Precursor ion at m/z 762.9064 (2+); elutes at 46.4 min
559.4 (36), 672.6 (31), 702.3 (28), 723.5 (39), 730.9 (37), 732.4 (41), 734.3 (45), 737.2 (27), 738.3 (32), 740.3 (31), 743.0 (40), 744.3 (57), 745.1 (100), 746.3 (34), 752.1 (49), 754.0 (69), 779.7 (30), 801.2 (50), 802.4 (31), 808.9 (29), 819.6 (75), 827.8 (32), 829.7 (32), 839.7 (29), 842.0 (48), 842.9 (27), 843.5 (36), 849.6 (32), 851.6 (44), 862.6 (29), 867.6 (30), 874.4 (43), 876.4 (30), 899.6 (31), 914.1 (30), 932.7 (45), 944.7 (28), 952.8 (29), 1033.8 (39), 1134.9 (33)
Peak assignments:
  559.4 y5
  672.6 y6
  754.0 precursor-H2O 2+
  819.6 y7
  932.7 y8
  1033.8 y9
  1134.9 y10
First choice: M(+15.99)ENTTLFLDIIAK
ID confidence: secure, 99%
PTMs: oxidation on M1
Elemental formula: C68H113N15O22S
Precursor error: +5.1 ppm
Explained intensity: 21%
Bond coverage: 6 of 12
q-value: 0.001
Organism: Mesomycoplasma hyopneumoniae
Observed mass: 1523.798 Da
Order taken from the database: M1-N3, D9-K13

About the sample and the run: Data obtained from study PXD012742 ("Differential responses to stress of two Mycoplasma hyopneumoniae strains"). The study covers Mesomycoplasma hyopneumoniae J and Mesomycoplasma hyopneumoniae 7448. The proteins had been digested by trypsin. Instrument = LTQ Orbitrap Elite; fragmentation = CID. Expect fragment mass errors of up to 0.5 m/z.